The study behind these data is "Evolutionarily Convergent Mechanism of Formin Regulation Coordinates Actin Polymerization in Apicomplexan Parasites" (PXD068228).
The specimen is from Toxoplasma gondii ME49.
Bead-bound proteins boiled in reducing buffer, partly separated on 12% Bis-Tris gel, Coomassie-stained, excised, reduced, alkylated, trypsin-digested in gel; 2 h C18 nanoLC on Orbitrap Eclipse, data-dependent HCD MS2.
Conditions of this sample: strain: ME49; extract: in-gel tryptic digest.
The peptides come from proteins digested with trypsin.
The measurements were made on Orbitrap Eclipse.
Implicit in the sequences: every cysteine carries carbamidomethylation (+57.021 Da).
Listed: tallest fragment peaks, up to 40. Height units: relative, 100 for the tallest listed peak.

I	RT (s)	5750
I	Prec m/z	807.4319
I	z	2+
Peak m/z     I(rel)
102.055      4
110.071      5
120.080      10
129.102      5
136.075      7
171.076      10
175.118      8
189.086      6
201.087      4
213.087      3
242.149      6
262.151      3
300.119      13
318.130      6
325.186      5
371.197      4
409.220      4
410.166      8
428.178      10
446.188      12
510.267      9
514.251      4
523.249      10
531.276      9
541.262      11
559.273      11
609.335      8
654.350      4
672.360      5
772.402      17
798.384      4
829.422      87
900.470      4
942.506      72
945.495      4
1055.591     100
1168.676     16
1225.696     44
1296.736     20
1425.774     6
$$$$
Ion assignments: 102.06 immonium E; 120.08 immonium F; 136.08 immonium Y; 171.08 b(2)-18; 175.12 y(1); 189.09 b(2); 201.09 int EA; 242.15 int AGI; 262.15 y(2); 300.12 b(3)-18; 318.13 b(3); 409.22 y(3); 428.18 b(5)-18; 446.19 b(5); 510.27 y(4); 531.28 a(6); 541.26 b(6)-18; 559.27 b(6); 609.34 y(5); 654.35 b(7)-18; 672.36 b(7); 772.40 y(6); 829.42 y(7); 942.51 y(8); 1055.59 y(9); 1168.68 y(10); 1225.70 y(11); 1296.74 y(12); 1425.77 y(13)
Top hit: STEAGIILGYVTFSR
P(correct): 0.99
Also possible: none
Mods: none
Molecular formula: C73H116N18O23
Explained intensity: 90%
Backbone bonds with an ion: 13 of 14
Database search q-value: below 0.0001